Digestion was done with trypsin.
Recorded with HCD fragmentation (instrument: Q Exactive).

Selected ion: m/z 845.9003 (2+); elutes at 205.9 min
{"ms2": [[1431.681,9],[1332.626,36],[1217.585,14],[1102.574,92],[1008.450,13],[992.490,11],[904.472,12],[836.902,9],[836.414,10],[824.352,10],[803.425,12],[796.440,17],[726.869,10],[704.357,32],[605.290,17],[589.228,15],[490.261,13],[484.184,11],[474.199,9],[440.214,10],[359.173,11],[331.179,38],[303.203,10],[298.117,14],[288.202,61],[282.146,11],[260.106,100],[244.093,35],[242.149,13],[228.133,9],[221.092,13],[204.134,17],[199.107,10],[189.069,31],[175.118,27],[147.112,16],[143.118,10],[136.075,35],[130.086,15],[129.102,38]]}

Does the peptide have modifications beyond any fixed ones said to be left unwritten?
Negative.

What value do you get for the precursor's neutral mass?
1689.786 Da = 2 × (m/z − 1.00728).

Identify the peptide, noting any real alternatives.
{"MGAVDDPTTVVDSDLR": "99%"}

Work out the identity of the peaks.
175.118 is y1, 288.202 is y2, 490.261 is y4, 605.290 is y5, 704.357 is y6, 803.425 is y7, 904.472 is y8, 1102.574 is y10, 1217.585 is y11, 1332.626 is y12, 1431.681 is y13, 189.069 is b2, 260.106 is b3, 359.173 is b4, 474.199 is b5, 589.228 is b6, 331.179 is a4, 836.902 is prec-H2O++, 199.107 is int. PT, 228.133 is int. GAV

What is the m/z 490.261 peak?
The ion y4 accounts for m/z 490.261: the last 4 residues (SDLR), charge 1+.

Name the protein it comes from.
Glucose-methanol-choline oxidoreductase N-terminal domain-containing protein (TRIADDRAFT_53208, B3RNL5, Trichoplax adhaerens), residues 502 to 517.

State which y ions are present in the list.
y1, y2, y4, y5, y6, y7, y8, y10, y11, y12 and y13.